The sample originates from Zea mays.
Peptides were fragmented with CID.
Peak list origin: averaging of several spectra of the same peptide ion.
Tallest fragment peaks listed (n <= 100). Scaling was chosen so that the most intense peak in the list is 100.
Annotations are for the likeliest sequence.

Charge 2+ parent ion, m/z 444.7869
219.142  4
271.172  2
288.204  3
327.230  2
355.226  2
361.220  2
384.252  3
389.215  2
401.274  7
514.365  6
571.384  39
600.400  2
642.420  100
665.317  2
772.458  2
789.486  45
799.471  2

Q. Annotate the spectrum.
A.
mz,ion
271.172,y2-NH3
355.226,internal AGLI
384.252,y3-NH3
389.215,internal FAGL
514.365,y4
571.384,y5
642.420,y6
772.458,y7-NH3
789.486,y7

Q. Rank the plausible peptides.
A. VFAGLILR
Estimated probability: 99%
Runners-up: none close

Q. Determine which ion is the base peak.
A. Identity of m/z 642.420: y6 - the last 6 residues (AGLILR), charge 1+.

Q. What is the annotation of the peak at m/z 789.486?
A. m/z: 789.486 | Ion: y7 | Description: the last 7 residues (FAGLILR), charge 1+

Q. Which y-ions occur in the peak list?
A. y4, y5, y6 and y7.